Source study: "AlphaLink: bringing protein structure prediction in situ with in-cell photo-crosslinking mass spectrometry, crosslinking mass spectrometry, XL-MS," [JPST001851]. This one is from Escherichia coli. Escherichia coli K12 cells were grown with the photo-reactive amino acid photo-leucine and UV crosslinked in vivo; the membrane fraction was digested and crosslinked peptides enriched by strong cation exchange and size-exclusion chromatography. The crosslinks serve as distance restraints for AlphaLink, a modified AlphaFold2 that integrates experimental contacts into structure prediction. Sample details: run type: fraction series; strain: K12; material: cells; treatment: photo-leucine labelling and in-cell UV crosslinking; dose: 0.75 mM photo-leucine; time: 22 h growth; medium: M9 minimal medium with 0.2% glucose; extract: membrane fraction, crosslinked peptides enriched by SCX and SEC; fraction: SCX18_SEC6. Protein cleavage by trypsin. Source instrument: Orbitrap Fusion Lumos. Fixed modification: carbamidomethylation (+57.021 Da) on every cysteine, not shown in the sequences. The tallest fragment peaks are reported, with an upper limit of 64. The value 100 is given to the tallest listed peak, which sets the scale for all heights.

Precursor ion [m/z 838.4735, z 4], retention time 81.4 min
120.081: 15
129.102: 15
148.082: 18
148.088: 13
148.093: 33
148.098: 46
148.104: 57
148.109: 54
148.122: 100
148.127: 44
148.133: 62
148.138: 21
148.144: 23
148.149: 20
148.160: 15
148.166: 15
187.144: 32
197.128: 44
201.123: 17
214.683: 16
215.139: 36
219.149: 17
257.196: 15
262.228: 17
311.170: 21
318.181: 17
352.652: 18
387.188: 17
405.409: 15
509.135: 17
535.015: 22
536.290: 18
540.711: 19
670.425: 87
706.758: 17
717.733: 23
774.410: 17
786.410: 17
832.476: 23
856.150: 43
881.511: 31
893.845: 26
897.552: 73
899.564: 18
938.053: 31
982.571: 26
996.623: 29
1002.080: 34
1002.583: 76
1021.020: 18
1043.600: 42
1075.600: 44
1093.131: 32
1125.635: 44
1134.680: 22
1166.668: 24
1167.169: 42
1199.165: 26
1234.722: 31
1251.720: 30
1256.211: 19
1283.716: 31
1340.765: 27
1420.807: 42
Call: LTEGASILGLFVM[Oxidation]GALVNKWTHVNIPLVVSR, probability 90%
Monoisotopic mass: 3349.8584 Da | Matched intensity: 41% | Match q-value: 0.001 | Neutral mass: 3349.865 Da | Residues the ladder does not order: L1-T2, E3-I7, G9-V12, G14-A15, V17-K19, T21-H22, N24-I25, P26-R31
Fragment ions: 120.081 is imm. F, 187.144 is a2, 197.128 is b2-H2O, 215.139 is b2, 318.181 is GLF internal, 670.425 is y6, 856.150 is y23 3+, 881.511 is y15 2+, 893.845 is y24 3+, 897.552 is y8, 938.053 is y16 2+, 996.623 is y9, 1002.080 is y18 2+, 1002.583 is y18 2+ M+1, 1043.600 is y19-CH4SO 2+, 1075.600 is y19 2+, 1234.722 is y11, 1251.720 is y23-CH4SO 2+, 1283.716 is y23 2+, 1420.807 is y12